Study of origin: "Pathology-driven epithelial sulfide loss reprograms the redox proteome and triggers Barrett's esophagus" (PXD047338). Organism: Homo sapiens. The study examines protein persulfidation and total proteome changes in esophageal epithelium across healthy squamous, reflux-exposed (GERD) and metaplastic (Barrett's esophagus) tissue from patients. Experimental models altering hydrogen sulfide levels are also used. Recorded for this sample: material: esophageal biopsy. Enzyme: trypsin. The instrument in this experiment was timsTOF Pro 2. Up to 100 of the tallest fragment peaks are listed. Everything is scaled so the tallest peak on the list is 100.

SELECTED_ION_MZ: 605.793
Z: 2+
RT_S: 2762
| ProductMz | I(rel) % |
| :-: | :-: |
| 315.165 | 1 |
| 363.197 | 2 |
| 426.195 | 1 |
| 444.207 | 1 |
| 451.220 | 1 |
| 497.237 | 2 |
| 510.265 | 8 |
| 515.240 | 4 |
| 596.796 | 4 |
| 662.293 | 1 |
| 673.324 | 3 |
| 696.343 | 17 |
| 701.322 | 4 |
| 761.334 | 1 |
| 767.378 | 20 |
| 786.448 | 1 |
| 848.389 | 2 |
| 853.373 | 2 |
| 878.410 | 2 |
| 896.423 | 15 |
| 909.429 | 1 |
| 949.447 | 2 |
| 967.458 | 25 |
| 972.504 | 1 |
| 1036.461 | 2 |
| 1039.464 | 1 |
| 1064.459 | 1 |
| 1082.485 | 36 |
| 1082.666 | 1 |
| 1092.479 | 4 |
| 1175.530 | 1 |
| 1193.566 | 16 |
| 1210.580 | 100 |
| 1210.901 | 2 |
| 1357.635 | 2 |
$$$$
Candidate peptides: {"KDAEAWFTSR": "99%"}
Mods: none; Formula: C54H79N15O17; Calculated monoisotopic mass: 1209.5778 Da; Share of listed intensity explained: 85%; Backbone bonds with an ion: 8 of 9; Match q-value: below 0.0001; Source protein: Keratin, type I cytoskeletal 19 (KRT19, P08727); Species: Homo sapiens
Assigned peaks:
1210.580	p
1082.485	y9
967.458	y8
767.378	y6
696.343	y5
896.423	y7
510.265	y4
701.322	b6
515.240	b5
673.324	a6
363.197	y3
1036.461	b9
848.389	b7
878.410	y7-18
497.237	b5-18
444.207	b4
426.195	b4-18
315.165	b3